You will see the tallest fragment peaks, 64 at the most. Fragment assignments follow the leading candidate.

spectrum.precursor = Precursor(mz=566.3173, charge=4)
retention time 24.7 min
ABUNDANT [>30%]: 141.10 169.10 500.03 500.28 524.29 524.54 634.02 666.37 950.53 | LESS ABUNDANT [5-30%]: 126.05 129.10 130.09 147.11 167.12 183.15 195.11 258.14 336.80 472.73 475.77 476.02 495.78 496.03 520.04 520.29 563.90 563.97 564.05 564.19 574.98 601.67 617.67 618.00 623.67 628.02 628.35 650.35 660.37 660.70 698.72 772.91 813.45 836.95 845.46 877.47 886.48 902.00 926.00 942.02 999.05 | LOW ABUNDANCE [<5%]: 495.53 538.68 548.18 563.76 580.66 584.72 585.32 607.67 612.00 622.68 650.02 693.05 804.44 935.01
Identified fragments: 129.10: y1-H2O; 130.09: y1-NH3; 141.10: a2; 147.11: y1; 167.12: int. PP-CO; 169.10: b2; 195.11: int. PP; 258.14: y2-NH3; 500.03: y20 4+; 500.28: y5-H2O; 524.29: y21 4+; 524.54: y21 4+ isotope; 563.97: y17 3+; 601.67: y18 3+; 634.02: y19 3+; 660.37: b7; 666.37: y20 3+; 698.72: y21 3+; 836.95: y17-NH3 2+; 845.46: y17 2+; 902.00: y18 2+; 935.01: b20-H2O 2+; 942.02: y19-NH3 2+; 950.53: y19 2+; 999.05: y20 2+
Best match: PAPPPISGGGYRARPAKAAATQK
ID confidence: very likely
Could also be: none in contention
Calculated mass: 2261.2393 Da
Precursor error: +0.4 ppm
Explained intensity: 70%
Protein: Fibrinogen beta chain (FGB, P02675)
Location: 61-83
Taxon: Homo sapiens
Observed mass: 2261.240 Da

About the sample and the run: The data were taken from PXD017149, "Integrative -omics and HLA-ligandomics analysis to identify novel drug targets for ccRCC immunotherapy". Taxonomy: Homo sapiens. Sample details: material: tumor tissue; clinical group: clear cell renal cell carcinoma; extract: HLA class II peptides (Tü39 and L243 immunoprecipitation). No enzymatic digestion preceded the measurement of these peptides. The instrument was LTQ Orbitrap, and the fragmentation method was HCD.